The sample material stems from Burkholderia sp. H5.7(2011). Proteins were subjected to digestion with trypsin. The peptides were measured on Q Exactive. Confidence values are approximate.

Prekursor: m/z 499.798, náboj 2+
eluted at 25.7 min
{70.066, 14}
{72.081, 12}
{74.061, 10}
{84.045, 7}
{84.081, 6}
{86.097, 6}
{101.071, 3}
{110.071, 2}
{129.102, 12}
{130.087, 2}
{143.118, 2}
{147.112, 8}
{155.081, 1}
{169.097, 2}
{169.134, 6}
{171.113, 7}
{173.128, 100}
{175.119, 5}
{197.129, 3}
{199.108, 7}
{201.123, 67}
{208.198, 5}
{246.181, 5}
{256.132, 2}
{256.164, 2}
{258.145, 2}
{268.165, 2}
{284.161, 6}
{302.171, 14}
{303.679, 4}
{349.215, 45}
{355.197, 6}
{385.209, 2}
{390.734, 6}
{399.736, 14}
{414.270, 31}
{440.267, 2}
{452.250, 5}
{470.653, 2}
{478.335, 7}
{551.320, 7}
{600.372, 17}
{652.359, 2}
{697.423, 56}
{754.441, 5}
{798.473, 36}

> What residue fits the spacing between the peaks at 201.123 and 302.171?
Gap of 101.048 observed, consistent with residue mass 101.048 for threonine (T).

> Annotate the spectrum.
173.13,a2
201.12,b2
697.42,y7
349.22,y7^2
798.47,y8
414.27,y4
600.37,y6
399.74,y8^2
302.17,b3
70.07,imm P
129.10,y1-18
72.08,imm V
74.06,a1
147.11,y1
171.11,int. AV
551.32,int. PVSPAV
199.11,int. TP
169.13,int. PV-28
284.16,b3-18
390.73,y8-18^2
84.08,imm K-17
355.20,int. VSPA
452.25,int. PVSPA
246.18,y2
197.13,int. PV
268.17,int. PAV
440.27,y9-18^2
130.09,y1-17
385.21,int. TPVS
169.10,int. PA
143.12,int. AV-28

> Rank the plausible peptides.
TVTPVSPAVK
Certainty: very high

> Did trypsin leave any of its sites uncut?
The peptide contains none.

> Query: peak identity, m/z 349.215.
m/z 349.215 is due to y7^2, that is, the last 7 residues (PVSPAVK), charge 2+.